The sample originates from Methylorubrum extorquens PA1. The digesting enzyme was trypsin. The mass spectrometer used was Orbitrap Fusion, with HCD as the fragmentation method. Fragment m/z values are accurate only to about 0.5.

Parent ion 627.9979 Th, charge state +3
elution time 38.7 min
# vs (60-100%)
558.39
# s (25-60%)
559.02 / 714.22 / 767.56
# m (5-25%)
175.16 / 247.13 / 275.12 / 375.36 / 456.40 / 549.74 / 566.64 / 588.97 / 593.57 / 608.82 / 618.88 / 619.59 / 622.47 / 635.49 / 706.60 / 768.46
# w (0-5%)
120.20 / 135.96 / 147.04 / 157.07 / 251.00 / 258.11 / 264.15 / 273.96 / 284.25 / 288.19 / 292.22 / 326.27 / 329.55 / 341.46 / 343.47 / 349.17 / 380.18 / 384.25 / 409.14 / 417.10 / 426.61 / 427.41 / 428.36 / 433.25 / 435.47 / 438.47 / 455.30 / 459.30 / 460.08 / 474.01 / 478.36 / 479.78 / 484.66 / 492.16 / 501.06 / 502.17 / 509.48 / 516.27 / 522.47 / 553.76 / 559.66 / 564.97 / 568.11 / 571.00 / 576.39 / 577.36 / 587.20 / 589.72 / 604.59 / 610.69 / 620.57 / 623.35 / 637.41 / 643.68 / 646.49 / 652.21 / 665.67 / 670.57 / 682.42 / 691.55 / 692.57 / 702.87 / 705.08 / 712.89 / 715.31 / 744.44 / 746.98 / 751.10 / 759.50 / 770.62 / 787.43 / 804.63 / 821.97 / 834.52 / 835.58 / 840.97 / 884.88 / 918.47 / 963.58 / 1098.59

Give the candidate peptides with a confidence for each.
RASGERETLDPVDLPAR (prob. 99%)

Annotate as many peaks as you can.
175.16 -> y1 | 456.40 -> y4 | 549.74 -> b10-H2O^2 or b10-NH3^2 | 558.39 -> b10^2 | 622.47 -> p-H2O^3 | 670.57 -> y6 | 714.22 -> b13^2 | 767.56 -> y7

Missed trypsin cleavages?
Missed after R1 and R6; count 2.

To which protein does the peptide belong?
Proline--tRNA ligase (proS, A9W1L5), residues 421 to 437.

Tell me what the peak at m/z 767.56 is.
Ion: y7. m/z: 767.56. Corresponds to the last 7 residues (PVDLPAR), charge 1+.

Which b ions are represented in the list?
b10 and b13.